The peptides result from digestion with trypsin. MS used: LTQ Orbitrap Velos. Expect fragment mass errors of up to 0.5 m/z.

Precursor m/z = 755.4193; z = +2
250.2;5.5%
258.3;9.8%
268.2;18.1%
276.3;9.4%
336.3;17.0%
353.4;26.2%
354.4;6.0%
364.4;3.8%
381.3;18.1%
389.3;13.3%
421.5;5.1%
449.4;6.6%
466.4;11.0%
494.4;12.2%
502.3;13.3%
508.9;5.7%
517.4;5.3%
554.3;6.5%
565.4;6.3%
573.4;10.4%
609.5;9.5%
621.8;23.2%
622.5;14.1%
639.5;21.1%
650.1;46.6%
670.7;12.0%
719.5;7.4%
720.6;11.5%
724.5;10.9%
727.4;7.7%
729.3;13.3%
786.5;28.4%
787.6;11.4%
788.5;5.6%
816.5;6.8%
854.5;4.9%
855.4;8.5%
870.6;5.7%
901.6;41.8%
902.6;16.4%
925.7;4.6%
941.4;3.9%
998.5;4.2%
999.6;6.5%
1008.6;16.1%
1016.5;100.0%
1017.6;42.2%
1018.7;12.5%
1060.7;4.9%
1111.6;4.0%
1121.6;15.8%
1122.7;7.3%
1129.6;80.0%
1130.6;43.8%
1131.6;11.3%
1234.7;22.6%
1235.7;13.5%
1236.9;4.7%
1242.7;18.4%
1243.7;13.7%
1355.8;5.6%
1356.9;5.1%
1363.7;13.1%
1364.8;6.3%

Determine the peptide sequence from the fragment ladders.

The precursor has m/z 755.4193 and charge 2+, which gives a neutral mass of 1508.824 Da.

y ladder (C-terminus first), start = water + proton (19.018):
y2 276.3: +257.3 = a gap that could be A + W, or C(+57.02) + P, or E + K/Q, or R + T
y3 389.3: +113.0 = L/I
y4 502.3: +113.0 = L/I
y5 639.5: +137.2 = H
y6 786.5: +147.0 = F
y7 901.6: +115.1 = D
y8 1016.5: +114.9 = D
y9 1129.6: +113.1 = L/I
y10 1242.7: +113.1 = L/I
y11 1355.8: +113.1 = L/I
Spacing between the final y ion and MH+: 154.0 = a gap that could be G + P

b ladder (N-terminus first), start = proton (1.007):
b? 268.2: +267.2 = an open gap
b? 381.3: +113.1 = L/I
b? 494.4: +113.1 = L/I
b? 609.5: +115.1 = D
b? 724.5: +115.0 = D
b? 1008.6: +284.1 = a gap that could be F + H, or H + M(+15.99), or K/Q + R
b? 1121.6: +113.0 = L/I
b? 1234.7: +113.1 = L/I
b? 1363.7: +129.0 = E
What is left from the last b ion to MH+ less water: 128.1 = K/Q

Combined: <154.0>LLLDDFHLLE(K/Q). These steps give only the mass of each gap. Any L could be I.

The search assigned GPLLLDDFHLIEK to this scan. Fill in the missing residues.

154.0: GP, 154.074 by calculation
Peptide mass: 1508.824 Da (calculated).

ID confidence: 0.99
Peak assignments:
250.2: b(3)-H2O
258.3: y(2)-H2O
268.2: b(3)
276.3: y(2)
353.4: a(4)
381.3: b(4)
389.3: y(3)
466.4: a(5)
494.4: b(5)
502.3: y(4)
508.9: y(8)^2+
565.4: y(9)^2+
609.5: b(6)
621.8: y(10)^2+
639.5: y(5)
724.5: b(7)
786.5: y(6)
787.6: y(6) isotope
854.5: b(8)-NH3
901.6: y(7)
902.6: y(7) isotope
998.5: y(8)-H2O
999.6: y(8)-NH3
1008.6: b(9)
1016.5: y(8)
1017.6: y(8) isotope
1111.6: y(9)-H2O
1121.6: b(10)
1122.7: b(10) isotope
1129.6: y(9)
1130.6: y(9) isotope
1234.7: b(11)
1235.7: b(11) isotope
1242.7: y(10)
1243.7: y(10) isotope
1355.8: y(11)
1356.9: y(11) isotope
1363.7: b(12)
1364.8: b(12) isotope